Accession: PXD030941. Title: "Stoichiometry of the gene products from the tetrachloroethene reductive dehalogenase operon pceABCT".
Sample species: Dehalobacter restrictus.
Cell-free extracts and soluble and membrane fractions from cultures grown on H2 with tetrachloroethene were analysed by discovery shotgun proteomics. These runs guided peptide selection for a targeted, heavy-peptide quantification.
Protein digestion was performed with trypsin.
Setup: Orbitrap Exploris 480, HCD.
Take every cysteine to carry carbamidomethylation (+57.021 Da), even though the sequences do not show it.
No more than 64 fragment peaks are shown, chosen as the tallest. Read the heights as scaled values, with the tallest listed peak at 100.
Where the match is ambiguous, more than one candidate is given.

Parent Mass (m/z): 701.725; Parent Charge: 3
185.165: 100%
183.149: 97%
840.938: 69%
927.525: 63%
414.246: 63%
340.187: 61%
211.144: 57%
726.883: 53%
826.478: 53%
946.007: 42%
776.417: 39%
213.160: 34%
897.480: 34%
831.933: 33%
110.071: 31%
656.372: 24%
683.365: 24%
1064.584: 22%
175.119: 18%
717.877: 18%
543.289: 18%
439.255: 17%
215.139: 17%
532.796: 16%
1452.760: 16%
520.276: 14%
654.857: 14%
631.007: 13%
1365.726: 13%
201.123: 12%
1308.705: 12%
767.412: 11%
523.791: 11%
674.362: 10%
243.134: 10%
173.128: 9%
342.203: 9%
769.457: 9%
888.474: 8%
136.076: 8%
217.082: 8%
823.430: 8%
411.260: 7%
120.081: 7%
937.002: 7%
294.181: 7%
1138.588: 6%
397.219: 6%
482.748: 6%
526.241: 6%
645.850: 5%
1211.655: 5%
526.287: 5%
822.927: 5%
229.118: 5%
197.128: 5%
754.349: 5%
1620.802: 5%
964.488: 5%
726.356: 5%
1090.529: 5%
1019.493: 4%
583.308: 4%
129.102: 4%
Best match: VIPLEVSGPFHTGLLEPAAR (confidence 99%)
Chemical formula: C97H155N25O27; Explained intensity: 90%; Cleavages seen: 16 of 19; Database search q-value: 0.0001; Organism: Dehalobacter restrictus; Stretches of unproven order: V1-I2, P17-A19
Annotation: y1 = 175.119, y4 = 414.246, y5 = 543.289, y6 = 656.372, y7 = 769.457, y8 = 826.478, y9 = 927.525, y10 = 1064.584, y10 2+ = 532.796, y11 = 1211.655, y12 = 1308.705, y12 2+ = 654.857, y13 = 1365.726, y13 2+ = 683.365, y14 = 1452.760, y14 2+ = 726.883, y15 2+ = 776.417, y16 2+ = 840.938, y17 2+ = 897.480, y18 2+ = 946.007, y18 3+ = 631.007, b2 = 213.160, y4-NH3 = 397.219, y10-H2O 2+ = 523.791, y12-H2O 2+ = 645.850, y13-H2O 2+ = 674.362, y14-H2O 2+ = 717.877, y15-H2O 2+ = 767.412, y16-H2O 2+ = 831.933, y17-H2O 2+ = 888.474, y18-H2O 2+ = 937.002, a2 = 185.165, internal-IP-CO = 183.149, internal-EV-CO = 201.123, internal-IP = 211.144, internal-LE-CO = 215.139, internal-EV = 229.118, internal-LE = 243.134, internal-PLE = 340.187, internal-PLEV = 439.255, internal-PLEVS = 526.287, internal-PLEVSG = 583.308, imm H = 110.071, imm F = 120.081
Probable co-eluting peptide: LVEISEYPDHPWFVASQFHPEFK (4+), giving y2 = 294.181, b3 = 342.203, y4 = 520.276, y8 = 1019.493, y9 = 1090.529